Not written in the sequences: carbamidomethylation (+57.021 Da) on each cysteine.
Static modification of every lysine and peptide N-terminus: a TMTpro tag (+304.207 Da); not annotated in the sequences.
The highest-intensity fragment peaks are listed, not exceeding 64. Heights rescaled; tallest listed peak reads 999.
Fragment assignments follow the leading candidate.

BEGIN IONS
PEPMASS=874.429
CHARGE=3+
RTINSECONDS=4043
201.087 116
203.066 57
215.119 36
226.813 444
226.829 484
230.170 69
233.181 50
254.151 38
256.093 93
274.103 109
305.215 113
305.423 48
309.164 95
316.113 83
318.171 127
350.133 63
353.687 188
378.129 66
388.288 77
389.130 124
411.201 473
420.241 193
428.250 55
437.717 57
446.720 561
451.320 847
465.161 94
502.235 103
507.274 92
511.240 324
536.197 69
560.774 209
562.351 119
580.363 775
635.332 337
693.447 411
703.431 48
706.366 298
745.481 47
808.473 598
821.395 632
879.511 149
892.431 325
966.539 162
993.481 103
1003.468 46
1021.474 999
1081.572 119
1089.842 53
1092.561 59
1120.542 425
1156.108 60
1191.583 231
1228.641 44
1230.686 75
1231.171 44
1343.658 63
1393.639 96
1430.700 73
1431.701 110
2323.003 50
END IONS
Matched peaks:
m/z 451.320: y1
m/z 580.363: y2
m/z 693.447: y3
m/z 808.473: y4
m/z 879.511: y5
m/z 966.539: y6
m/z 1081.572: y7
m/z 1228.641: y8
m/z 1343.658: y9
m/z 1430.700: y10
m/z 420.241: b1
m/z 507.274: b2
m/z 635.332: b3
m/z 706.366: b4
m/z 821.395: b5
m/z 892.431: b6
m/z 1021.474: b7
m/z 1120.542: b8
m/z 1191.583: b9
m/z 1393.639: b11
m/z 562.351: y2-18
m/z 1003.468: b7-18
m/z 993.481: a7
m/z 201.087: int(AE)
m/z 203.066: int(SD)
m/z 256.093: int(ASD-18)
m/z 274.103: int(ASD)
m/z 316.113: int(DAE)
m/z 350.133: int(SDF)
m/z 378.129: int(DFD)
m/z 389.130: int(DSAD)
m/z 465.161: int(SDFD)
m/z 305.215: intact tag
m/z 1431.701: y10 13C
Best hit: DSQADAEVASDFDSADLEK
Match confidence: confident
Close rivals: none found
Modified residues: only the fixed ones | Chemical formula: C98[13C]14H175N23[15N]4O44 | Monoisotopic mass: 2620.2637 Da | Share of listed intensity explained: 67% | Bond coverage: 18 of 18 | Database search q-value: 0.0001 | Protein's organism: Bdellovibrio bacteriovorus | Observed mass: 2620.265 Da | Stretches of unproven order: none

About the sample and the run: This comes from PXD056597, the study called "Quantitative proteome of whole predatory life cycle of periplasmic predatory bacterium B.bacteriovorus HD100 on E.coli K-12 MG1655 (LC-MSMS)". The sample is from Bdellovibrio bacteriovorus HD100. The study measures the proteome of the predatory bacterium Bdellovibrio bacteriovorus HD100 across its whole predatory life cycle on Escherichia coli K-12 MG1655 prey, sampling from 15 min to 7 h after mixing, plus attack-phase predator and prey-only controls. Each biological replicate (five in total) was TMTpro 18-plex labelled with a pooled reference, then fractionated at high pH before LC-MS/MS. Sample conditions: strain: HD100 and K-12 MG1655; material: cell pellet; genotype: wild type; medium: Ca/HEPES buffer. Digestion protease: trypsin. The instrument in this experiment was Orbitrap Fusion Lumos.